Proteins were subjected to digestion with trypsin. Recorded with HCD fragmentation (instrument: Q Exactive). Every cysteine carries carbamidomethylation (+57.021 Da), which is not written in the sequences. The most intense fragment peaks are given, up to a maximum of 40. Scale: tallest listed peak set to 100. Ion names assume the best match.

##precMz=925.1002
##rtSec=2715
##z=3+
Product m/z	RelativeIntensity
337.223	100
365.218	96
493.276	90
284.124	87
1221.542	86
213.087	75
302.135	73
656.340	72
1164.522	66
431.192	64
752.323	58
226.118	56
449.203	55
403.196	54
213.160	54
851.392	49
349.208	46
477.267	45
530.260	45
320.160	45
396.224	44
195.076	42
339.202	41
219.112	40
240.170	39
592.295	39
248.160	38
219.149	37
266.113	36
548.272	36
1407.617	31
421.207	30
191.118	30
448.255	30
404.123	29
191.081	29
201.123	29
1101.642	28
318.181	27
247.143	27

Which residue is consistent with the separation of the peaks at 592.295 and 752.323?
Difference 160.028, in line with cysteine (C) with carbamidomethylation (residue mass 160.031).

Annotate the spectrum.
  365.218 internal-PGPI
  493.276 internal-PGPIQ
  284.124 b3-H2O
  1221.542 y11
  213.087 b2-H2O
  302.135 b3
  656.340 internal-PGPIQY
  1164.522 y10
  431.192 b4-H2O
  752.323 y6
  449.203 b4
  851.392 y7
  349.208 y3
  477.267 y4
  530.260 b5-H2O
  320.160 internal-TAF
  396.224 internal-GPIQ
  339.202 internal-PIQ
  219.112 internal-AF
  592.295 y5
  248.160 y2
  219.149 internal-FV-CO
  548.272 b5
  1407.617 y12
  421.207 a4
  191.118 internal-AF-CO
  404.123 internal-CDQ
  318.181 internal-AFV
  247.143 internal-FV

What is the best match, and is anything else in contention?
ETAFVYPGPIQYWGPSEVCDQTTK (secure)

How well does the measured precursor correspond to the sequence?
Error in ppm: +1.7 (calculated m/z 925.0987).

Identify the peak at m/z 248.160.
m/z 248.160 is labelled y2, which refers to the last 2 residues (TK), charge 1+.

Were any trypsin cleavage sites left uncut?
Missed cleavages: none.